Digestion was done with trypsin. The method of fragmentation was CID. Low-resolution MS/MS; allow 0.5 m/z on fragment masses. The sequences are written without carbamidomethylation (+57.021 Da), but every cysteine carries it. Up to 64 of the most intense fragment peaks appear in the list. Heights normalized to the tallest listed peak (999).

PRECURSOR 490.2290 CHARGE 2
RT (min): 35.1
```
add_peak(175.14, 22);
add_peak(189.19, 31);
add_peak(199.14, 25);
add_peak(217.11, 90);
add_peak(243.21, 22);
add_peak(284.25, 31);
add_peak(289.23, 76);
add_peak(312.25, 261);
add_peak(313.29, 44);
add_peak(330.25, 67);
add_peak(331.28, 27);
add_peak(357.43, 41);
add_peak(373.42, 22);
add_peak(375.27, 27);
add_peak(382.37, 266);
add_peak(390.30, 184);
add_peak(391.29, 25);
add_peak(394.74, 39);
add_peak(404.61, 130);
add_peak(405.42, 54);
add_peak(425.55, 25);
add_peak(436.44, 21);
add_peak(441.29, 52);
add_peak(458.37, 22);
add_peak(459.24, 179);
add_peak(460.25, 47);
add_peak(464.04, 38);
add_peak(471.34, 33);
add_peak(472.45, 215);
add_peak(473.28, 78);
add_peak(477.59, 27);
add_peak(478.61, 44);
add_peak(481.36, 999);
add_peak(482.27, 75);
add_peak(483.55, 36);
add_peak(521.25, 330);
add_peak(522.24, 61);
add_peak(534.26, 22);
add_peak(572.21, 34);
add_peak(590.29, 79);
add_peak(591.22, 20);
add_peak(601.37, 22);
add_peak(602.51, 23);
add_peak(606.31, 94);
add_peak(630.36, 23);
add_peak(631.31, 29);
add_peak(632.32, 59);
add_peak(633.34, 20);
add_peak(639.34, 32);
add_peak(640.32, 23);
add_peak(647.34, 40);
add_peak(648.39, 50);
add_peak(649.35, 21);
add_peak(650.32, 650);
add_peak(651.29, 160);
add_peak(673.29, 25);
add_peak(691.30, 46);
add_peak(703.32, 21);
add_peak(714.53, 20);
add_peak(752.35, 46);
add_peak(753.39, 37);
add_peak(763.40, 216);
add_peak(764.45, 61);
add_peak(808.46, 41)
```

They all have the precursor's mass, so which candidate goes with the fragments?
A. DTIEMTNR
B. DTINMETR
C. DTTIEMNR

DTIEMTNR, choice A. Match counts for b and y ions: 12 for A, 7 for B and 7 for C.

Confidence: 0.99
Fragment matches: 175.14 -> y1 +R, 289.23 -> y2 +N, 390.30 -> y3 +T, 521.25 -> y4 +M, 650.32 -> y5 +E, 763.40 -> y6 +I, 382.37 -> y6^2, 217.11 -> b2 +DT, 330.25 -> b3 +I, 459.24 -> b4 +E, 590.29 -> b5 +M, 691.30 -> b6 +T, 632.32 -> y5-H2O, 199.14 -> b2-H2O, 312.25 -> b3-H2O, 441.29 -> b4-H2O, 572.21 -> b5-H2O, 673.29 -> b6-H2O, 189.19 -> a2, 481.36 -> precursor-H2O^2, 391.29 -> y3 13C, 460.25 -> b4 13C, 522.24 -> y4 13C, 591.22 -> b5 13C, 651.29 -> y5 13C, 764.45 -> y6 13C